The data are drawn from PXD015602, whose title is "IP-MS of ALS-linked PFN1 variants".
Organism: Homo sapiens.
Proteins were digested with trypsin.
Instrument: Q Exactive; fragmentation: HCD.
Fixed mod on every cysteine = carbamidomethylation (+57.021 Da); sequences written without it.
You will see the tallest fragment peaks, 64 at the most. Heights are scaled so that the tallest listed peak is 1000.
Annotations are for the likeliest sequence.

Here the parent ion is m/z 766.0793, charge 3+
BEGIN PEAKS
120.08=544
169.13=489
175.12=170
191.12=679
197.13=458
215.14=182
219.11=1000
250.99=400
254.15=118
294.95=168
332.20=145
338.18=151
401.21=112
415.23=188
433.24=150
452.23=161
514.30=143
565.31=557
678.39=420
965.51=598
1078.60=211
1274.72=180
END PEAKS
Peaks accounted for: 175.12 [y1 +R]; 338.18 [y2 +Y]; 452.23 [y3 +N]; 565.31 [y4 +I]; 678.39 [y5 +I]; 965.51 [y8 +GTE]; 1078.60 [y9 +L]; 1274.72 [y11 +PV]; 219.11 [b2 +AF]; 332.20 [b3 +I]; 433.24 [b4 +T]; 415.23 [b4-H2O]; 514.30 [b5-H2O]; 191.12 [a2]; 169.13 [internal PV-CO]; 197.13 [internal PV]; 215.14 [internal IT]; 120.08 [immonium F]
Top candidate: AFITVLEM(ox)TPVLGTEIINYR (confidence 0.99)
PTMs: oxidation on M8
Calculated mass: 2295.2185 Da
Error: -1.0 ppm
Bond coverage: 11 of 19
Protein: Gephyrin (GPHN, Q9NQX3)
Location: 329-348